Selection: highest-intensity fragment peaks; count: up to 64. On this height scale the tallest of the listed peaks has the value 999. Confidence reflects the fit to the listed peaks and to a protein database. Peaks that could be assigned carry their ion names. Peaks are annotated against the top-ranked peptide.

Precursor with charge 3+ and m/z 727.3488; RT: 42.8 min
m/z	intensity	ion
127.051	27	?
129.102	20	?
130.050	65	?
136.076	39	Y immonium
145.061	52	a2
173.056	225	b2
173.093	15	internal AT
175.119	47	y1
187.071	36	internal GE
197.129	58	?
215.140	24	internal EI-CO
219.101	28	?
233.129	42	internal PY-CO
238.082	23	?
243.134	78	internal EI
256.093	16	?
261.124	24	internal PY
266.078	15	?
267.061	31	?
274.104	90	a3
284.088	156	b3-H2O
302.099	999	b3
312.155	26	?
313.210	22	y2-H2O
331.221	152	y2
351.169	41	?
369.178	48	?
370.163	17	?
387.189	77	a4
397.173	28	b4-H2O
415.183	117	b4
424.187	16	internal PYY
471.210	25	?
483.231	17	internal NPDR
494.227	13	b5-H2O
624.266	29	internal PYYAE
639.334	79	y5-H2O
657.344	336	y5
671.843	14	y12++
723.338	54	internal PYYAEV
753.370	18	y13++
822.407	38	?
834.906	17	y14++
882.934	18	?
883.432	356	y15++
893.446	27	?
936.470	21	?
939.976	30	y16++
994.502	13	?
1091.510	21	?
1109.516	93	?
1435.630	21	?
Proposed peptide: DGEIPYYAEVVATN(+0.98)NPDRR
P(correct): 98%
Modified residues: deamidation on N14 | Theoretical neutral mass: 2179.0182 Da | Error: +2.9 ppm | Stretches of unproven order: D1-G2, A8-N14, N15-D17

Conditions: The biological source of the sample is Homo sapiens. The digestion used trypsin. Fragmentation technique: HCD.